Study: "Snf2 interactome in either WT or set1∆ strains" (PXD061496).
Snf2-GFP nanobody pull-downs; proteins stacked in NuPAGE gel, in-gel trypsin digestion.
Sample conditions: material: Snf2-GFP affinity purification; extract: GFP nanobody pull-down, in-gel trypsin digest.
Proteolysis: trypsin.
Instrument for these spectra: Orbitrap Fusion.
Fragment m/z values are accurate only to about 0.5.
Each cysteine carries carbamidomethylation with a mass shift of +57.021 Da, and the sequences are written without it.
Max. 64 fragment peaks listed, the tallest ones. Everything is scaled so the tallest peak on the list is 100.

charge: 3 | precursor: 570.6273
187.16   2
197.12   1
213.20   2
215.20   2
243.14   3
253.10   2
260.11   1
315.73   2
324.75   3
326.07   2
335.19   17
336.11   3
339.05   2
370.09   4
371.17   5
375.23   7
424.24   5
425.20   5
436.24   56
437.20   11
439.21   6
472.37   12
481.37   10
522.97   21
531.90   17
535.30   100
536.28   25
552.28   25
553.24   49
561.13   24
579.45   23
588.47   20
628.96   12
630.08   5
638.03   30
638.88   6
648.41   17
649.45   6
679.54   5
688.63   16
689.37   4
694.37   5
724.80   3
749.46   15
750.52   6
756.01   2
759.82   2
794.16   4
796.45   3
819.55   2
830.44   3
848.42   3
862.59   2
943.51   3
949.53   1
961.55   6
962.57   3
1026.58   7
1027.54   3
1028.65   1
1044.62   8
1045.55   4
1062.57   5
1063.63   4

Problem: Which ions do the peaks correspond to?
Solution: 535.30: y4, 436.24: y3, 638.03: b11++, 536.28: y4 13C, 579.45: b10-H2O++, 522.97: b9-H2O++, 588.47: b10++, 531.90: b9++, 648.41: y5, 335.19: y2, 688.63: b12++, 749.46: y6, 472.37: b8-H2O++, 628.96: b11-H2O++, 437.20: y3 13C, 481.37: b8++, 1044.62: b9-H2O, 375.23: y6++, 750.52: y6 13C, 649.45: y5 13C, 961.55: b8, 1062.57: b9, 1045.55: b9-H2O 13C, 1063.63: b9 13C, 962.57: b8 13C, 324.75: y5++, 848.42: b7, 943.51: b8-H2O, 830.44: b7-H2O, 862.59: y7

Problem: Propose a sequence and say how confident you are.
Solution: AYHDIFTITLVTCR
Confidence: very high, 99%

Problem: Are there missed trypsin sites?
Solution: No site was missed.